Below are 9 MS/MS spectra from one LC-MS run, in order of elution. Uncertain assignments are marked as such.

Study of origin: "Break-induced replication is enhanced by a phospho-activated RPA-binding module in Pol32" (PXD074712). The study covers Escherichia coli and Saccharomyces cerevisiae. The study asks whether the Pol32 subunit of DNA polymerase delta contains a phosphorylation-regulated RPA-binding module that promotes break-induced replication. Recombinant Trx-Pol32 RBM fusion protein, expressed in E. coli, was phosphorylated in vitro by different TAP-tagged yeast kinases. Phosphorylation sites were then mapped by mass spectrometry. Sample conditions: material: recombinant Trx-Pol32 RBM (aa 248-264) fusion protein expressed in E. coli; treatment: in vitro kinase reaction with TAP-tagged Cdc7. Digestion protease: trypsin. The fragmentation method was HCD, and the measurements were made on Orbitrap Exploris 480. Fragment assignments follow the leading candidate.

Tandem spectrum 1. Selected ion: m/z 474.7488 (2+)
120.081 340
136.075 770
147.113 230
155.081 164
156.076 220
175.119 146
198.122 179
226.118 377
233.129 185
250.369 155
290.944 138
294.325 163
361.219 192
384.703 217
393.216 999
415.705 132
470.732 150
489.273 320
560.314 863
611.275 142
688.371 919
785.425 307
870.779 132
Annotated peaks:
* 175.119 = y1 +R
* 361.219 = y3 +VS
* 489.273 = y4 +Q
* 560.314 = y5 +A
* 688.371 = y6 +Q
* 785.425 = y7 +P
* 393.216 = y7^2+
* 384.703 = y7-NH3^2+
* 233.129 = a2
* 198.122 = PQ-CO internal
* 226.118 = PQ internal
* 136.075 = immonium Y
Call: YPQAQVSR
P(correct): 99%
Elemental formula: C41H65N13O13
Mass error: +0.6 ppm
Precursor neutral mass: 947.483 Da
Residues the ladder does not order: V6-S7

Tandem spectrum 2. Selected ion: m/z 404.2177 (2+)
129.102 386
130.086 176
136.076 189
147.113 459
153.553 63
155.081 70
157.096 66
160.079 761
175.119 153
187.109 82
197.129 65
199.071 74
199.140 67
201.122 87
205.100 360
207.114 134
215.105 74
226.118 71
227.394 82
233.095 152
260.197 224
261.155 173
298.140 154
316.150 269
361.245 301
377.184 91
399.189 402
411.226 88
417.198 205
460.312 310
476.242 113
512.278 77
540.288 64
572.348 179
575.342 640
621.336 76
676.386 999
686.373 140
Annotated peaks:
* 147.113 = y1 +K
* 260.197 = y2 +I
* 361.245 = y3 +T
* 460.312 = y4 +V
* 575.342 = y5 +D
* 676.386 = y6 +T
* 233.095 = b2 +MT
* 129.102 = y1-H2O
* 130.086 = y1-NH3
* 205.100 = a2
* 201.122 = VT internal
* 298.140 = TDV-H2O internal
* 316.150 = TDV internal
* 417.198 = TDVT internal
Call: MTDVTIK
P(correct): 99%
Elemental formula: C34H62N8O12S
Mass error: +0.1 ppm
Precursor neutral mass: 806.421 Da
Residues the ladder does not order: none

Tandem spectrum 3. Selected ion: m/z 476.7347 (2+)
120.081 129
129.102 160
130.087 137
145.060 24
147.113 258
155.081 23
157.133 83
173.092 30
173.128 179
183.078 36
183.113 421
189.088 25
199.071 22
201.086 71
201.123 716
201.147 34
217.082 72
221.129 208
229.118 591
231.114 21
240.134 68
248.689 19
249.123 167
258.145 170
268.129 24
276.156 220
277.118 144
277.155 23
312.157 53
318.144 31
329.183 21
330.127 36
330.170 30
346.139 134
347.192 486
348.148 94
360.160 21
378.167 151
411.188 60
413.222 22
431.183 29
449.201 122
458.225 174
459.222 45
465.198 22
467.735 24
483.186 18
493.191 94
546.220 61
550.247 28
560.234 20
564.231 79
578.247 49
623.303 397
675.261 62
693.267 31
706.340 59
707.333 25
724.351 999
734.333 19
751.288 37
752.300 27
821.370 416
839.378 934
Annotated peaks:
* 147.113 = y1 +K
* 276.156 = y2 +E
* 347.192 = y3 +A
* 623.303 = y5 +FE
* 312.157 = y5^2+
* 724.351 = y6 +T
* 839.378 = y7 +D
* 229.118 = b2 +LD
* 129.102 = y1-H2O
* 130.087 = y1-NH3
* 258.145 = y2-H2O
* 329.183 = y3-H2O
* 458.225 = y4-H2O
* 706.340 = y6-H2O
* 821.370 = y7-H2O
* 411.188 = y7-H2O^2+
* 459.222 = b4-H2O
* 201.123 = a2
* 173.092 = EA-CO internal
* 183.078 = EA-H2O internal
* 189.088 = DT-CO internal
* 199.071 = DT-H2O internal
* 201.086 = EA internal
* 217.082 = DT internal
* 221.129 = TF-CO internal
* 231.114 = TF-H2O internal
* 249.123 = TF internal
* 277.118 = FE internal
* 330.127 = EAE internal
* 378.167 = TFE internal
* 449.201 = TFEA internal
* 493.191 = DTFE internal
* 120.081 = immonium F
Call: LDTFEAEK
P(correct): 99%
Elemental formula: C42H65N9O16
Mass error: -0.1 ppm
Precursor neutral mass: 951.455 Da
Residues the ladder does not order: F4-E5

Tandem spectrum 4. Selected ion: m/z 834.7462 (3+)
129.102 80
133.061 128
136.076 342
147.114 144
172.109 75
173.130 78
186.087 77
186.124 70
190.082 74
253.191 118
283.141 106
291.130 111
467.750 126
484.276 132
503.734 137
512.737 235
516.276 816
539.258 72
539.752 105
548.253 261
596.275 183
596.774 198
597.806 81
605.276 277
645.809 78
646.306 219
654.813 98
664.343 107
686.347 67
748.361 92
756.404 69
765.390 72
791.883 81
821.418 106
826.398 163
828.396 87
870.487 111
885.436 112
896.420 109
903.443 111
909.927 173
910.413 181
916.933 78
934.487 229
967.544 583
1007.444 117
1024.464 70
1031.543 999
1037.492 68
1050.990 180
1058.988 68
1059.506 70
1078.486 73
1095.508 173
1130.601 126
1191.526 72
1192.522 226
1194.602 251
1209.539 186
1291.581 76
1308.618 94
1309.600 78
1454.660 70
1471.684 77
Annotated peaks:
* 147.114 = y1 +K
* 934.487 = y8
* 467.750 = y8^2+
* 1031.543 = y9 +P
* 516.276 = y9^2+
* 1194.602 = y10 +Y
* 597.806 = y10^2+
* 283.141 = b5^2+
* 664.343 = b6 +V
* 765.390 = b7 +T
* 1024.464 = b10 +GSD
* 512.737 = b10^2+
* 1095.508 = b11 +A
* 548.253 = b11^2+
* 1209.539 = b12 +N
* 605.276 = b12^2+
* 1308.618 = b13 +V
* 654.813 = b13^2+
* 1471.684 = b14 +Y
* 129.102 = y1-H2O
* 870.487 = y8-CH4SO
* 967.544 = y9-CH4SO
* 484.276 = y9-CH4SO^2+
* 748.361 = b7-NH3
* 1007.444 = b10-NH3
* 503.734 = b10-H2O^2+
* 1078.486 = b11-NH3
* 539.258 = b11-H2O^2+
* 539.752 = b11-NH3^2+
* 1191.526 = b12-H2O
* 1192.522 = b12-NH3
* 596.275 = b12-H2O^2+
* 596.774 = b12-NH3^2+
* 1291.581 = b13-NH3
* 645.809 = b13-H2O^2+
* 646.306 = b13-NH3^2+
* 1454.660 = b14-NH3
* 186.087 = AN internal
* 136.076 = immonium Y
Call: QLGHEVTGSDANVYPPM(ox)STLLEK
P(correct): 90%
Elemental formula: C108H172N28O38S
Mass error: +2.4 ppm
Precursor neutral mass: 2501.217 Da
Residues the ladder does not order: Q1-E5, G8-D10, P16-E22

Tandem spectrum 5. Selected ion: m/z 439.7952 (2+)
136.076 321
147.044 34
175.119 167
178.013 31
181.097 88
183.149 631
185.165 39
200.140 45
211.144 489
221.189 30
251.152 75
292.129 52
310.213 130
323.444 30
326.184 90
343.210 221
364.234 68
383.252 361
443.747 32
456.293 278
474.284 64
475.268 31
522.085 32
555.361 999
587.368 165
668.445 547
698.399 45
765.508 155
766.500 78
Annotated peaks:
* 175.119 = y1 +R
* 343.210 = y3 +PA
* 456.293 = y4 +I
* 555.361 = y5 +V
* 668.445 = y6 +I
* 383.252 = y7^2+ +P
* 211.144 = b2 +LP
* 326.184 = y3-NH3
* 183.149 = a2
* 310.213 = PIV internal
Call: LPIVIPAR
P(correct): 99%
Elemental formula: C42H75N11O9
Mass error: +1.1 ppm
Precursor neutral mass: 877.576 Da
Residues the ladder does not order: P6-A7

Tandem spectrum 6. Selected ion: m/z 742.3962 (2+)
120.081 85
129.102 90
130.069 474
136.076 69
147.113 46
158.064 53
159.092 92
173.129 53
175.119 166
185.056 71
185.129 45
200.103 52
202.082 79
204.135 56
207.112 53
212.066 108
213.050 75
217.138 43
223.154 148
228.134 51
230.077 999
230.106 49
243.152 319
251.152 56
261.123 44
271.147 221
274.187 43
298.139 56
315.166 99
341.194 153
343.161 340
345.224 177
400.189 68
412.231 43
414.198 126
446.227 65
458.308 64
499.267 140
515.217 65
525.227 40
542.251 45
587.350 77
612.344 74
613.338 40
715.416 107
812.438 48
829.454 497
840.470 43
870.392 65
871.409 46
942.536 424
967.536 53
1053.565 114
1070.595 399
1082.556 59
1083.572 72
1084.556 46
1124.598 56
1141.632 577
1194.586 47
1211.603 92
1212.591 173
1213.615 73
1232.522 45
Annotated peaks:
* 175.119 = y1 +R
* 274.187 = y2 +V
* 345.224 = y3 +A
* 458.308 = y4 +I
* 587.350 = y5 +E
* 715.416 = y6 +Q
* 829.454 = y7 +N
* 942.536 = y8 +L
* 1070.595 = y9 +Q
* 1141.632 = y10 +A
* 230.077 = b2 +DN
* 343.161 = b3 +I
* 414.198 = b4 +A
* 542.251 = b5 +Q
* 1053.565 = y9-NH3
* 1124.598 = y10-NH3
* 212.066 = b2-H2O
* 213.050 = b2-NH3
* 525.227 = b5-NH3
* 202.082 = a2
* 315.166 = a3
* 185.129 = IA internal
* 200.103 = AQ internal
* 228.134 = NI internal
Call: DNIAQLNQEIAVR
P(correct): 99%
Elemental formula: C62H106N20O22
Mass error: -0.8 ppm
Precursor neutral mass: 1482.778 Da
Residues the ladder does not order: D1-N2

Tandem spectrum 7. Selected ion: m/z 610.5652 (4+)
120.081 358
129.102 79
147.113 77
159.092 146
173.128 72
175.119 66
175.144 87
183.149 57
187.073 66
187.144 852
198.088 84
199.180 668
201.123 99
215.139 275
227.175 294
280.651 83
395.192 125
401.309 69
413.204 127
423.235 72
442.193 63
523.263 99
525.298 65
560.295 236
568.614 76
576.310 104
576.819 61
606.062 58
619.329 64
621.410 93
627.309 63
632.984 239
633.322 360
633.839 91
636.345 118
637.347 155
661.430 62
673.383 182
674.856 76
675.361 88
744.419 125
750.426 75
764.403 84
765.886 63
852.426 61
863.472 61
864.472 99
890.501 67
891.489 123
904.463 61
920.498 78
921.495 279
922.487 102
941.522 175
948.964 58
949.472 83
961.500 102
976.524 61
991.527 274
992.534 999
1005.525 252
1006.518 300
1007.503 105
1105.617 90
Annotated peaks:
* 175.119 = y1 +R
* 423.235 = y3 +TF
* 560.295 = y4 +H
* 280.651 = y4^2+
* 673.383 = y5 +L
* 744.419 = y6 +A
* 891.489 = y7 +F
* 1005.525 = y8 +N
* 948.964 = y17^2+
* 632.984 = y17^3+
* 198.088 = b2-H2O
* 413.204 = b4-NH3
* 525.298 = b5-H2O
* 765.886 = b15-H2O^2+
* 606.062 = precursor-H2O^4+
* 120.081 = immonium F
* 633.322 = y17^3+ isotope
* 949.472 = y17^2+ isotope
Call: QSITLPPHLDTGSSNFALHTFR
P(correct): 90%
Elemental formula: C109H167N31O33
Mass error: -1.0 ppm
Precursor neutral mass: 2438.232 Da
Residues the ladder does not order: Q1-L5, P6-S14, T20-F21
Another precursor seems to contribute: IIAGNIINFSR/2 at m/z 609.36, with b2 227.175, y4 523.263, y5 636.345, y7 863.472, y8 920.498, y9 991.527

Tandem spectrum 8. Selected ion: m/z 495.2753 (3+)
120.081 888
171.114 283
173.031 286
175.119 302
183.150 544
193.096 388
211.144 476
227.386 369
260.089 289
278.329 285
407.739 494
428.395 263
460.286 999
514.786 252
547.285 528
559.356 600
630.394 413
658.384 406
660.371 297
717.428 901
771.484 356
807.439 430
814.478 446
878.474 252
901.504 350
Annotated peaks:
* 175.119 = y1 +R
* 460.286 = y4 +ATL
* 559.356 = y5 +V
* 630.394 = y6 +A
* 717.428 = y7 +S
* 814.478 = y8 +P
* 407.739 = y8^2+
* 901.504 = y9 +S
* 260.089 = b3 +SGD
* 171.114 = AV internal
* 183.150 = PL-CO internal
* 211.144 = PL internal
Call: SGDPLLSPSAVATLR
P(correct): 99%
Elemental formula: C64H110N18O22
Mass error: -0.1 ppm
Precursor neutral mass: 1482.804 Da
Residues the ladder does not order: S1-D3, P4-L6, A12-L14

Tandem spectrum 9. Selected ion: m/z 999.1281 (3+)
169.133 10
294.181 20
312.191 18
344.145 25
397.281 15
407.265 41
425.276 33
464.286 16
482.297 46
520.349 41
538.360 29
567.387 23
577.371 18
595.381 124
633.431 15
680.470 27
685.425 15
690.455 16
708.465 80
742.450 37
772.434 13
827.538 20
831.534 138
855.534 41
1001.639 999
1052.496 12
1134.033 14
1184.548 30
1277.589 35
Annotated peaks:
* 772.434 = y7
* 344.145 = b3 +DDI
Call: DDIVWTYSGVRPLC(cam)DDESDSPQAITR
P(correct): 60%
Precursor neutral mass: 2994.362 Da